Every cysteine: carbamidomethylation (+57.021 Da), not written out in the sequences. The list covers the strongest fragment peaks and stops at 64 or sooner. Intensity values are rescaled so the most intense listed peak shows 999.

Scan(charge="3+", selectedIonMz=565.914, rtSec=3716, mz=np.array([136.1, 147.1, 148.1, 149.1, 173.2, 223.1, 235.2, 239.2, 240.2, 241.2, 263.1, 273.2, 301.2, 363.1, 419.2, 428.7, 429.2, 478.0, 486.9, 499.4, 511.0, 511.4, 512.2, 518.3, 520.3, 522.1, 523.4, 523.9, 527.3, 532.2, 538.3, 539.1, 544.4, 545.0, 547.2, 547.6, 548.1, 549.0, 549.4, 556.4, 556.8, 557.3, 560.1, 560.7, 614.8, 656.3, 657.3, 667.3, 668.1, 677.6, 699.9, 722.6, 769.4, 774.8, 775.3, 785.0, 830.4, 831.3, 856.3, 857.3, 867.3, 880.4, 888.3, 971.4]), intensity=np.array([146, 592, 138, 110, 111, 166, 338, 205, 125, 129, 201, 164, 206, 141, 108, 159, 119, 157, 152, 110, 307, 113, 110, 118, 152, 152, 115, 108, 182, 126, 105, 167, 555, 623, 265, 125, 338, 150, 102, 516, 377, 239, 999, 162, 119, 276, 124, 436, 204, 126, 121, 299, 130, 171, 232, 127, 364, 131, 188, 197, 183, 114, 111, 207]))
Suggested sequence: M[Oxidation]SQSQFDSLEDHQK
Chance of being right: 0.99
Calculated monoisotopic mass: 1694.7206 Da | Intensity explained: 22% | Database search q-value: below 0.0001 | Neutral mass: 1694.720 Da | Order not fixed by the main ion series: S4-F6, D11-Q13
Fragment assignments: [(147.1, "y1"), (527.3, "y4"), (656.3, "y5"), (769.4, "y6"), (856.3, "y7"), (428.7, "y7++"), (971.4, "y8"), (667.3, "y11++"), (774.8, "y13++"), (235.2, "b2"), (363.1, "b3"), (657.3, "y5 isotope")]

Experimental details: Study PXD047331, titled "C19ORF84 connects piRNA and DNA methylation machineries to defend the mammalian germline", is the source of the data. Taxonomy: Mus musculus. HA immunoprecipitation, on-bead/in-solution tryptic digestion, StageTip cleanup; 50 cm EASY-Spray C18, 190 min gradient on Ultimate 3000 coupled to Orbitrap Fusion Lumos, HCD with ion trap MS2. The digest was prepared with trypsin. Setup: Orbitrap Fusion Lumos, HCD. Expect fragment mass errors of up to 0.5 m/z.